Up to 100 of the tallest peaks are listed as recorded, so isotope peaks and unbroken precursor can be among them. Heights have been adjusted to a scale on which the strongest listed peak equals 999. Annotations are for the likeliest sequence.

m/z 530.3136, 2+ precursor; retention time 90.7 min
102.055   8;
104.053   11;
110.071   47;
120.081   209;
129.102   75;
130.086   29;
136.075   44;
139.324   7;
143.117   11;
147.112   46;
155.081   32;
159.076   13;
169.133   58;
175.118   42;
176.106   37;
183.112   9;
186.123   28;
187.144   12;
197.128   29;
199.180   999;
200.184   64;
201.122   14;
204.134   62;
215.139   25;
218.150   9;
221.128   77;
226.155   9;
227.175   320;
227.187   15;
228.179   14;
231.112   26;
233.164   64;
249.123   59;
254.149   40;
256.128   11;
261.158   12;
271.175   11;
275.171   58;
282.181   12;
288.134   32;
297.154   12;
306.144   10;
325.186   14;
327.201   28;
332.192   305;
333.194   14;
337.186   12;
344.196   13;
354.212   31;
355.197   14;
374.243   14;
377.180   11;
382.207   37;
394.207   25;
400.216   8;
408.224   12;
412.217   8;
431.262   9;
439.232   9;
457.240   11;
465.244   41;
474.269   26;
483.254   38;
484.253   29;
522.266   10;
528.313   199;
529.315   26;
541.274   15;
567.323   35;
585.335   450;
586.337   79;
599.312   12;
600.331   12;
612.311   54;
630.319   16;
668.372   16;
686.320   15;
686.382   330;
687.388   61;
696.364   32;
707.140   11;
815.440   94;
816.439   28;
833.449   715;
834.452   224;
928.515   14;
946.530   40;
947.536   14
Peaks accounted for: imm(F) = 120.08 | y1-H2O = 129.10 | y1-NH3 = 130.09 | y1 = 147.11 | internal-GP = 155.08 | internal-TG = 159.08 | internal-PV-CO = 169.13 | y2-H2O = 186.12 | internal-PV = 197.13 | a2 = 199.18 | a2 iso1 = 200.18 | y2 = 204.13 | internal-FT-CO = 221.13 | b2 = 227.18 | b2 iso1 = 228.18 | internal-FT-H2O = 231.11 | internal-IF-CO = 233.16 | internal-FT = 249.12 | internal-GPV = 254.15 | internal-TGP = 256.13 | internal-IF = 261.16 | y3 = 275.17 | internal-FTG-H2O = 288.13 | internal-FTG = 306.14 | internal-PVGA = 325.19 | y4 = 332.19 | y4 iso1 = 333.19 | internal-TGPV = 355.20 | b3 = 374.24 | internal-PVGAG = 382.21 | y9-H2O 2+ = 408.22 | y5 = 431.26 | y6 = 528.31 | y6 iso1 = 529.32 | y7 = 585.34 | y7 iso1 = 586.34 | y8-H2O = 668.37 | y8 = 686.38 | y8 iso1 = 687.39 | y9-H2O = 815.44 | y9-H2O iso1 = 816.44 | y9 = 833.45 | y9 iso1 = 834.45 | y10-H2O = 928.52 | y10 = 946.53 | y10 iso1 = 947.54
Best match: IIFTGPVGAGK
Posterior probability: 0.99
Alternative assignments: n/a
Formula: C50H82N12O13; Calculated monoisotopic mass: 1058.6124 Da; Mass error: +0.2 ppm; Share of listed intensity explained: 86%; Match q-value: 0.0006; Neutral mass: 1058.613 Da; Stretches of unproven order: none

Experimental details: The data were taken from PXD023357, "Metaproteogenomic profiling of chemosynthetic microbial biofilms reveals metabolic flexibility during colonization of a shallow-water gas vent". Sample details: organism: microbial mat metagenome (Epsilon- and Gammaproteobacteria); material: filamentous microbial biofilm; setting: shallow-water marine gas vent, about 3 m depth; extract: total protein, Laemmli buffer and urea, in-gel trypsin digest; method: label-free nanoLC-MS/MS, C18, Q Exactive HF, data-dependent acquisition. The enzyme used for digestion was trypsin.